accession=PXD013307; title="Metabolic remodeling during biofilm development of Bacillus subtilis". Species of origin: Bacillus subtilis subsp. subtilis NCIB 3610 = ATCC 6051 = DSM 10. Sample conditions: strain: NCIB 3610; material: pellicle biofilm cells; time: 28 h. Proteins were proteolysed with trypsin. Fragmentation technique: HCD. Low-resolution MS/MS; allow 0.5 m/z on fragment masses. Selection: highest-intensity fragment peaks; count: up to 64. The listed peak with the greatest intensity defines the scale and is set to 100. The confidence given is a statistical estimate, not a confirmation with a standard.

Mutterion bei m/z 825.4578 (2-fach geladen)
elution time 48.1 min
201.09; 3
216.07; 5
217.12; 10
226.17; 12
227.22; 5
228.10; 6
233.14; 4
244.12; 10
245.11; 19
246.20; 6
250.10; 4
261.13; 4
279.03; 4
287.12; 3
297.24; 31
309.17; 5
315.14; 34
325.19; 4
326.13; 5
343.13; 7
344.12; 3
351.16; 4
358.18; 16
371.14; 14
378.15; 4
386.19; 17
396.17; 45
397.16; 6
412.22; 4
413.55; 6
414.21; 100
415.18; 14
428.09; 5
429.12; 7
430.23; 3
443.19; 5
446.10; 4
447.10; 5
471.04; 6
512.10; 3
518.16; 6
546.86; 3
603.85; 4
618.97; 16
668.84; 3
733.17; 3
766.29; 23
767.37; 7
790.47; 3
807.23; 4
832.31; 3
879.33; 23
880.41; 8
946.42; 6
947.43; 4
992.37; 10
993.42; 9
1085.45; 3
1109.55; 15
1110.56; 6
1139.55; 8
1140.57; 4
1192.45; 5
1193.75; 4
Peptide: ADKVPFIIFTASGGAR 0.99
PTMs: none | Formula: C76H120N20O21 | Calculated mass: 1648.8937 Da | Mass error: +4.5 ppm | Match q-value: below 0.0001 | Protein's organism: Bacillus subtilis | Order not shown by the fragments: A1-K3, F9-T10, S12-R16
Fragment assignments: 414.21 b4, 396.17 b4-H2O, 315.14 b3, 297.24 b3-H2O, 879.33 y9, 766.29 y8, 386.19 a4, 618.97 y12++ or y7, 415.18 b4 isotope, 992.37 y10, 1139.55 y11, 880.41 y9 isotope, 343.13 y4-NH3, 767.37 y8 isotope, 429.12 y5-H2O, 228.10 y2-H2O, 518.16 y6, 447.10 y5, 1140.57 y11 isotope, 287.12 a3